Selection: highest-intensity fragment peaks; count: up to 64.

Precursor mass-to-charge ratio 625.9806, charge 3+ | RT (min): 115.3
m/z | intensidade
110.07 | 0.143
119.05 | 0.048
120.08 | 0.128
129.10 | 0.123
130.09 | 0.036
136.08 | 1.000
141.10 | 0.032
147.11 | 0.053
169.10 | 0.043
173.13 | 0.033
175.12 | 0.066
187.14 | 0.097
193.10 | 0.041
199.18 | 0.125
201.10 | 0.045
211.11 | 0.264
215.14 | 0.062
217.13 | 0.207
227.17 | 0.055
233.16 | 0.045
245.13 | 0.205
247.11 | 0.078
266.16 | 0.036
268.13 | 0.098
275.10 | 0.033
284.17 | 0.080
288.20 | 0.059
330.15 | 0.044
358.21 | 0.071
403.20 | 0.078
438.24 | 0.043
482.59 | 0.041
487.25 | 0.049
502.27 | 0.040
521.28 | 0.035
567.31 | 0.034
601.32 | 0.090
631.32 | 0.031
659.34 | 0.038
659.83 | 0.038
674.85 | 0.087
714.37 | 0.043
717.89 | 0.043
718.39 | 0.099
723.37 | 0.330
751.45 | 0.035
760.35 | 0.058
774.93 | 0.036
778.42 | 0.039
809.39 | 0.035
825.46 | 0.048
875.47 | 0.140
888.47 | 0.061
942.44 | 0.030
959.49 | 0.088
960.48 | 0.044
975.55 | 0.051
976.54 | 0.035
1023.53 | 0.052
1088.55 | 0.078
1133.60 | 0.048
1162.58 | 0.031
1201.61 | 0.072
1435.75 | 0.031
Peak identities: 147.11 [y1]; 284.17 [y2]; 502.27 [y4]; 631.32 [y5]; 760.35 [y6]; 888.47 [y7]; 959.49 [y8]; 1088.55 [y9]; 1201.61 [y10]; 601.32 [y10 2+]; 674.85 [y11 2+]; 723.37 [y12 2+]; 211.11 [b2]; 268.13 [b3]; 129.10 [y1-H2O]; 130.09 [y1-NH3]; 266.16 [y2-H2O]; 714.37 [y12-H2O 2+]; 193.10 [b2-H2O]; 217.13 [int PF-CO]; 245.13 [int PF]; 358.21 [int PFL]; 487.25 [int PFLE]; 110.07 [imm H]; 120.08 [imm F]; 136.08 [imm Y]
Proposed peptide: LN(-nh3)GYPFLEAKEEFAHK [0.75]

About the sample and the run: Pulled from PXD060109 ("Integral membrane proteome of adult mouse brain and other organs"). The sample is from Mus musculus. Experimental condition: genotype: wild type; material: kidney; extract: integral membrane fraction (carbonate-extracted); time: adult. The proteins underwent trypsin digestion.